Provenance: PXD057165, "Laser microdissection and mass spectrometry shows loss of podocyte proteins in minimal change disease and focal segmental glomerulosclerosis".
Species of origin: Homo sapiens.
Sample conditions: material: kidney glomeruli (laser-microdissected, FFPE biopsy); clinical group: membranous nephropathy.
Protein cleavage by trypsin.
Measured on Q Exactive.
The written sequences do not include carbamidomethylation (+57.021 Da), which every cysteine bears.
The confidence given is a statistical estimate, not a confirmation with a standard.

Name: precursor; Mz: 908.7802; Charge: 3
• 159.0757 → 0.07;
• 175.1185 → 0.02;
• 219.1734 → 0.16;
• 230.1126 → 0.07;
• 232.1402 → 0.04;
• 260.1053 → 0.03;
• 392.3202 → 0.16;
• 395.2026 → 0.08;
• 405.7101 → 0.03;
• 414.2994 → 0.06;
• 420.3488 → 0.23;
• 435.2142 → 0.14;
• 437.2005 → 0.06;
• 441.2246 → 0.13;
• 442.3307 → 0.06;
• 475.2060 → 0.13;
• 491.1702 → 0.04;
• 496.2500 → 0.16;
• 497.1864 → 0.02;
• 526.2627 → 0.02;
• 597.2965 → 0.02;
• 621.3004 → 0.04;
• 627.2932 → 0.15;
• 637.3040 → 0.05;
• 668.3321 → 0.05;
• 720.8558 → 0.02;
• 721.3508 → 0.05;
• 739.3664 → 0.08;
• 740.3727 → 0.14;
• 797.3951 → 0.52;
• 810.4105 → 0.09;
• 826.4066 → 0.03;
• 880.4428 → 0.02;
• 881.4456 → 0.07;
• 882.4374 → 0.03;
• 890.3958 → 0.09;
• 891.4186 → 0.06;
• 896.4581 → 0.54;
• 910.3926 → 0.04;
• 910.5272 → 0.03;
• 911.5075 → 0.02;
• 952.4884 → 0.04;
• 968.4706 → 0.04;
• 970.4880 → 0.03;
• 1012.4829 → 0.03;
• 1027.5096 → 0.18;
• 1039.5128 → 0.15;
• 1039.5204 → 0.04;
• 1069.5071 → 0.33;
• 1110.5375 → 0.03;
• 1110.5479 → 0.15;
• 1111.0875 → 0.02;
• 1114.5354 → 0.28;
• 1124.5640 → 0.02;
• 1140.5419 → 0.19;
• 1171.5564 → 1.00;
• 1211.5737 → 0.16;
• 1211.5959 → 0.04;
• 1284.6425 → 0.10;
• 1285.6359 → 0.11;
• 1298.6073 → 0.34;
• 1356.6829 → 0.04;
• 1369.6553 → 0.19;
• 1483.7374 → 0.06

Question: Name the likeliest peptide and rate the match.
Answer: SAAPGGGSVAAAAAAMGAALGSMVGLMTYGR (confident)

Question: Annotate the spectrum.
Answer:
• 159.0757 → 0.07 b(2);
• 175.1185 → 0.02 y(1);
• 219.1734 → 0.16 n/a;
• 230.1126 → 0.07 b(3);
• 232.1402 → 0.04 y(2);
• 260.1053 → 0.03 int. AMG;
• 392.3202 → 0.16 n/a;
• 395.2026 → 0.08 y(3);
• 405.7101 → 0.03 n/a;
• 414.2994 → 0.06 n/a;
• 420.3488 → 0.23 n/a;
• 435.2142 → 0.14 n/a;
• 437.2005 → 0.06 n/a;
• 441.2246 → 0.13 n/a;
• 442.3307 → 0.06 n/a;
• 475.2060 → 0.13 n/a;
• 491.1702 → 0.04 n/a;
• 496.2500 → 0.16 y(4);
• 497.1864 → 0.02 n/a;
• 526.2627 → 0.02 n/a;
• 597.2965 → 0.02 n/a;
• 621.3004 → 0.04 n/a;
• 627.2932 → 0.15 y(5);
• 637.3040 → 0.05 n/a;
• 668.3321 → 0.05 n/a;
• 720.8558 → 0.02 n/a;
• 721.3508 → 0.05 n/a;
• 739.3664 → 0.08 n/a;
• 740.3727 → 0.14 y(6);
• 797.3951 → 0.52 y(7);
• 810.4105 → 0.09 n/a;
• 826.4066 → 0.03 b(11);
• 880.4428 → 0.02 n/a;
• 881.4456 → 0.07 n/a;
• 882.4374 → 0.03 n/a;
• 890.3958 → 0.09 n/a;
• 891.4186 → 0.06 n/a;
• 896.4581 → 0.54 y(8);
• 910.3926 → 0.04 n/a;
• 910.5272 → 0.03 n/a;
• 911.5075 → 0.02 n/a;
• 952.4884 → 0.04 n/a;
• 968.4706 → 0.04 b(13);
• 970.4880 → 0.03 n/a;
• 1012.4829 → 0.03 y(22)-NH3++;
• 1027.5096 → 0.18 y(9);
• 1039.5128 → 0.15 n/a;
• 1039.5204 → 0.04 b(14);
• 1069.5071 → 0.33 n/a;
• 1110.5375 → 0.03 n/a;
• 1110.5479 → 0.15 b(15);
• 1111.0875 → 0.02 n/a;
• 1114.5354 → 0.28 y(10);
• 1124.5640 → 0.02 n/a;
• 1140.5419 → 0.19 n/a;
• 1171.5564 → 1.00 y(11);
• 1211.5737 → 0.16 n/a;
• 1211.5959 → 0.04 n/a;
• 1284.6425 → 0.10 y(12);
• 1285.6359 → 0.11 y(12) 13C;
• 1298.6073 → 0.34 b(17);
• 1356.6829 → 0.04 n/a;
• 1369.6553 → 0.19 b(18);
• 1483.7374 → 0.06 y(15)

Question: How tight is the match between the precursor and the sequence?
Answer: The computed m/z is 908.7804; the error is therefore -0.2 ppm.

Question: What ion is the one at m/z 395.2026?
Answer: What appears at m/z 395.2026 is y(3), namely the last 3 residues (YGR), charge 1+.

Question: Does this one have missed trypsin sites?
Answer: The peptide contains none.

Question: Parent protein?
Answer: Formimidoyltransferase-cyclodeaminase (FTCD, O95954), residues 351 to 381.